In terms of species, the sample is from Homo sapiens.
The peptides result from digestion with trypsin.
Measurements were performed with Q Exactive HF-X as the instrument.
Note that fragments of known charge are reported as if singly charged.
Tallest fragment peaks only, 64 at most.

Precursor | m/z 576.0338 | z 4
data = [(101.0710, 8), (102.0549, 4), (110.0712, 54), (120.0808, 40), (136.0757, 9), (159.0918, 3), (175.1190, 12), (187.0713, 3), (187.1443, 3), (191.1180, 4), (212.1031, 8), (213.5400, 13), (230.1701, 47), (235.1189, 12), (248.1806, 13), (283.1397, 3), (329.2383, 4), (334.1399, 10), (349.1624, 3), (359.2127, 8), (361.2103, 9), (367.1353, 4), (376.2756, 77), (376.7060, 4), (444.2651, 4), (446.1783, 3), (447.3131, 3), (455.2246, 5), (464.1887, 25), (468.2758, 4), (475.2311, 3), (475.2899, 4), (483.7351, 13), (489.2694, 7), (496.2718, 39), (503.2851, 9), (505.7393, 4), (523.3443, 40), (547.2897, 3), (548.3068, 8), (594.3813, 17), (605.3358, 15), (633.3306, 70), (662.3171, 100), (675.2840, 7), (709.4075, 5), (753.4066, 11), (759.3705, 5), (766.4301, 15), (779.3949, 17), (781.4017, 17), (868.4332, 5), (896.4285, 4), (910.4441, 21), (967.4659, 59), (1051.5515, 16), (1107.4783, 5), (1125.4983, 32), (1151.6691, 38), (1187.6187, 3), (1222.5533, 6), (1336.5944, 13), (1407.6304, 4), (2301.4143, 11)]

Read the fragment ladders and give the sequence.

The precursor has m/z 576.0338 and charge 4+, which gives a neutral mass of 2300.106 Da.

With water plus a proton (19.018) as the starting point, the y ladder from the C-terminus reads:
y1 376.2756: +357.2578 = K(+229.16)
y2 523.3443: +147.0687 = F
y3 594.3813: +71.0370 = A
y4 709.4075: +115.0262 = D
y5 766.4301: +57.0226 = G
Remainder from the last y ion to MH+: 1534.68 = residues not identified by this step

b series, reading in from the N-terminus, initial value a proton (1.007):
b1 361.2103: +360.2030 = M with the terminal +229.16
b2 547.2897: +186.0794 = W
b3 662.3171: +115.0274 = D
b4 759.3705: +97.0534 = P
b5 896.4285: +137.0580 = H
b7 1125.4983: +229.0698 = perhaps D + N (order unknown)
b8 1222.5533: +97.0550 = P
b9 1336.5944: +114.0411 = N
b10 1407.6304: +71.0360 = A

Between the cleavages of b 1407.6304 and y 766.4301, by the precursor mass: 128.06 = Q

From these steps alone: [TMT6plex]-MWDPH[gap 229.0698]PNAQGDAFK[TMT6plex].

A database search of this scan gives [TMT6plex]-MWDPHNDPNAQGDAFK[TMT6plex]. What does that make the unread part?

ND weighs 229.070, for the gap of 229.0698.
Its calculated mass is 2300.105 Da, and the precursor gives 2300.106.

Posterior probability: 0.99
Peaks accounted for: 376.2756 -> y1 +K[TMT6plex], 523.3443 -> y2 +F, 594.3813 -> y3 +A, 709.4075 -> y4 +D, 766.4301 -> y5 +G, 361.2103 -> b1 +[TMT6plex]-M, 547.2897 -> b2 +W, 662.3171 -> b3 +D, 759.3705 -> b4 +P, 896.4285 -> b5 +H, 505.7393 -> b6 2+ +N, 1125.4983 -> b7 +D, 1222.5533 -> b8 +P, 1336.5944 -> b9 +N, 1407.6304 -> b10 +A, 1107.4783 -> b7-H2O, 868.4332 -> a5, 187.0713 -> DA internal, 212.1031 -> PN internal, 235.1189 -> PH internal, 283.1397 -> PNA internal, 334.1399 -> DAF internal, 349.1624 -> PHN internal, 367.1353 -> HND internal, 464.1887 -> DPHN internal, 675.2840 -> PHNDPN internal, 101.0710 -> immonium Q, 110.0712 -> immonium H, 120.0808 -> immonium F, 159.0918 -> immonium W, 230.1701 -> intact tag